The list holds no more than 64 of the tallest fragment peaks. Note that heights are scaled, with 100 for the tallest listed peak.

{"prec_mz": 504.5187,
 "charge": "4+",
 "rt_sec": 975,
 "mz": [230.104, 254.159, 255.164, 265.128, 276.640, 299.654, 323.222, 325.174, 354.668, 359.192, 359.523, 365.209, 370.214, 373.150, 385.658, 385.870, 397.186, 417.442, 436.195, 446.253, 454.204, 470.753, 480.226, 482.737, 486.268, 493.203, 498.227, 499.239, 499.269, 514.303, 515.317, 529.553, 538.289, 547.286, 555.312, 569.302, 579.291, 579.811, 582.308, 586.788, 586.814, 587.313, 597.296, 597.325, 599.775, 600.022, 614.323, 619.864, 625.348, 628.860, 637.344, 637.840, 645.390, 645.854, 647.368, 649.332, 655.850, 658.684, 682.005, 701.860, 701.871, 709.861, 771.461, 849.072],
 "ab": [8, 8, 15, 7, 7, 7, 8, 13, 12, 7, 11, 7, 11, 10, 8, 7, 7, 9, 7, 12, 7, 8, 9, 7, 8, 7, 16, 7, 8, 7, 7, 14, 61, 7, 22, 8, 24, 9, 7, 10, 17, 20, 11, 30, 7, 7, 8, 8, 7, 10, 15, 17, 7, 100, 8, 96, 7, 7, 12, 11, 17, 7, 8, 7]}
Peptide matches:
  ATHSTVQPPRPPPPVRDY, 0.99
Mass error: +3.6 ppm
Source protein: Vesicular glutamate transporter 1 (Slc17a7, Q3TXX4)
Neutral mass: 2014.046 Da
Labelled peaks: y4 2+ = 276.64, y5 2+ = 325.17, b7-NH3 2+ = 354.67, b10 3+ = 359.19, b4 = 397.19, y8 2+ = 470.75, b5-H2O = 480.23, b5 = 498.23, b10 2+ = 538.29, y15 3+ = 569.30, b6-H2O = 579.29, b11 2+ = 586.81, b11 2+ isotope = 587.31, b6 = 597.30, y10 2+ = 597.33, y11-NH3 2+ = 637.34, y11 2+ = 645.85, y5 = 649.33

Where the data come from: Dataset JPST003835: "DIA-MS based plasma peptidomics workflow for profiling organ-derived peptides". The sample derives from Mus musculus. Sample details: material: hippocampus; extract: endogenous peptide extract. No digest: the peptides were measured without adding a protease. Instrument | timsTOF HT.